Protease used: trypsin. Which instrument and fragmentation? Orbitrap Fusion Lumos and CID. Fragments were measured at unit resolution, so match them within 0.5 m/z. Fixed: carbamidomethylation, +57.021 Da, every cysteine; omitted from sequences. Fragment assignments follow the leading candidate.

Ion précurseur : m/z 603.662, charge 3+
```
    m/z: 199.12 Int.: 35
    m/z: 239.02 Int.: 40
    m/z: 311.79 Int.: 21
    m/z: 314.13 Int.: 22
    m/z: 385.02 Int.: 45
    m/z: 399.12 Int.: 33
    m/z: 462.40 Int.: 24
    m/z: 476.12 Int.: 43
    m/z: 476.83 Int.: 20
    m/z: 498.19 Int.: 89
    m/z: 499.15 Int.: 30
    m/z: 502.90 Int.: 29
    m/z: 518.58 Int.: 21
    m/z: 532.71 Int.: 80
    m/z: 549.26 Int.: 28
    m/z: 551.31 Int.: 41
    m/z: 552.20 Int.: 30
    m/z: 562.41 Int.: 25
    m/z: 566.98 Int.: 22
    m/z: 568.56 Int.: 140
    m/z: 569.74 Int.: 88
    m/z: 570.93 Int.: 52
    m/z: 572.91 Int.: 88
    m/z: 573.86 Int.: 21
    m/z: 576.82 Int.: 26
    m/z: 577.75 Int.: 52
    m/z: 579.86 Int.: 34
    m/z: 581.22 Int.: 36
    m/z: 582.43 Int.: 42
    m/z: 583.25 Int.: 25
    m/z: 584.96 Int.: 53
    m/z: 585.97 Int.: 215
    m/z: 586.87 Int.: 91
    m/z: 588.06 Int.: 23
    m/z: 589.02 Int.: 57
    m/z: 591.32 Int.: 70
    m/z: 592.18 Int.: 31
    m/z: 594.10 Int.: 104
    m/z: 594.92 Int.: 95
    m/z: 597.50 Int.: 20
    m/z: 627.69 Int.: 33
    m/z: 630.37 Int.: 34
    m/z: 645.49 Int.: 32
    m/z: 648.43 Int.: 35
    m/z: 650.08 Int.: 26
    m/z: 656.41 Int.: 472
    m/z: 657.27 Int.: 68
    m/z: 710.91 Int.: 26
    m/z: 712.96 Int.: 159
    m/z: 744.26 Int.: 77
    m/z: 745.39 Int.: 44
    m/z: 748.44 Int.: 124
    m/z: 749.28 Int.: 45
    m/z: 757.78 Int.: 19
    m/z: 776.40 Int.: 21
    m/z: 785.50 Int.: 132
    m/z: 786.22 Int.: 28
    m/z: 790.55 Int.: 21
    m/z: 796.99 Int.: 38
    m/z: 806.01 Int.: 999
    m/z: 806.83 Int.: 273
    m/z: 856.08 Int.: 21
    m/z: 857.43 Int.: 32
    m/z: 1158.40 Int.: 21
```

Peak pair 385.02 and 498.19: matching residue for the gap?
Gap of 113.17 observed, consistent with residue mass 113.08 for leucine or isoleucine (L/I).

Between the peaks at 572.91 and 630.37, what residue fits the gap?
The gap comes to 57.46. The residue that fits is glycine (G), residue mass 57.02.

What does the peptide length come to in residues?
18 amino acid residues.

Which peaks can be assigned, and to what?
806.01 is y16++, 656.41 is y13++, 712.96 is y14++, 748.44 is y15++, 498.19 is b5, 572.91 is y5, 385.02 is b4, 476.12 is y4, 199.12 is b2, 630.37 is y6, 627.69 is y12++, 499.15 is b5 iso1, 314.13 is b3, 573.86 is y5 iso1

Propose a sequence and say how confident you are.
VVDALGNPIDGKGPIDTK
Conf.: very strong, 99%

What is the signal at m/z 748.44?
That's y15++ at m/z 748.44, in other words the last 15 residues (ALGNPIDGKGPIDTK), charge 2+.

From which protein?
ATP synthase subunit alpha (PIBRA_LOCUS6982, A0A9P0TKW2, Pieris brassicae), residues 148 to 165; number of other genes with the same peptide: 1.

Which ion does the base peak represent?
m/z 806.01 is y16++: the last 16 residues (DALGNPIDGKGPIDTK), charge 2+.